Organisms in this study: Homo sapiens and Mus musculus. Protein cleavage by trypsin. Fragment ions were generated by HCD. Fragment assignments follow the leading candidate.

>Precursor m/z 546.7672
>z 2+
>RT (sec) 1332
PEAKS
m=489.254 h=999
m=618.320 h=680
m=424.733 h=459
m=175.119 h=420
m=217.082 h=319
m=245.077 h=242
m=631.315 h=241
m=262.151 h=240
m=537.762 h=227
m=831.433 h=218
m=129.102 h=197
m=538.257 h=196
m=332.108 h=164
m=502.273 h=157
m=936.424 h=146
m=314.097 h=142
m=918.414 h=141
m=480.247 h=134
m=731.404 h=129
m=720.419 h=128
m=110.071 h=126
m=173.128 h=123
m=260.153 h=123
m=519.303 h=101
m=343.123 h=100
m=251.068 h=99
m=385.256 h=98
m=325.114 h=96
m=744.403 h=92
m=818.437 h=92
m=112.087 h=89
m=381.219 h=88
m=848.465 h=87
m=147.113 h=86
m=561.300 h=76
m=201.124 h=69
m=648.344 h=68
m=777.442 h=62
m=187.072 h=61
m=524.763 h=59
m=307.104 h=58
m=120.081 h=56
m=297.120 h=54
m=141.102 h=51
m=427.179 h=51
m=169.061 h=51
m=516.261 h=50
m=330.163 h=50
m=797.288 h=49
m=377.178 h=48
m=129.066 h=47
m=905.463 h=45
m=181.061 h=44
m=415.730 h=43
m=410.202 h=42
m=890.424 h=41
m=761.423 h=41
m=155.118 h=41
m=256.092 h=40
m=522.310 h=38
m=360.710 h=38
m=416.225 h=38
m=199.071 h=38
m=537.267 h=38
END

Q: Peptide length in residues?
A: 9 amino acid residues.

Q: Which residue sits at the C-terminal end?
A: The residue is arginine (R).

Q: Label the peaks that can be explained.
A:
112.09 → R-NH3 immonium
173.13 → internal-SL-CO
175.12 → y1
201.12 → internal-SL
217.08 → a2
245.08 → b2
260.15 → y4^2
314.10 → b3-H2O
332.11 → b3
381.22 → y6^2
415.73 → y7-H2O^2
416.23 → y7-NH3^2
424.73 → y7^2
427.18 → b4-H2O
480.25 → y8-H2O^2
489.25 → y8^2
502.27 → y4-NH3
519.30 → y4
537.76 → parent-H2O^2
538.26 → parent-NH3^2
631.32 → y5-NH3
648.34 → y5
744.40 → y6-NH3
761.42 → y6
831.43 → y7-NH3
848.47 → y7
890.42 → a8
918.41 → b8

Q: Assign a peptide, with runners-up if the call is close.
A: {"DESLESTRR": "99%"}